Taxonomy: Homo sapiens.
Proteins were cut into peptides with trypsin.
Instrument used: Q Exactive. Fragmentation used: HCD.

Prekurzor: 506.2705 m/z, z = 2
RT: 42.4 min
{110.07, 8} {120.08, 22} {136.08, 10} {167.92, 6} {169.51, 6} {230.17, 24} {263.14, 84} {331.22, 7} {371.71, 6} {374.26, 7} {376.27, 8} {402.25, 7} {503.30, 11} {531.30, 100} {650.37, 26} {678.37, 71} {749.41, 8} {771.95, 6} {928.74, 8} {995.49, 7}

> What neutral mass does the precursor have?
1010.526 Da = 2 × (m/z − 1.00728).

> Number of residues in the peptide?
Residues: 7.

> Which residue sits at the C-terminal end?
F = phenylalanine.

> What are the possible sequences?
(tmt)-TAEFAPF
Conf.: 0.95
Other candidates: none found

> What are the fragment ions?
120.08 is Imm-F; 230.17 is intact tag; 263.14 is y2; 331.22 is b1; 374.26 is a2; 402.25 is b2; 503.30 is a3; 531.30 is b3; 650.37 is a4; 678.37 is b4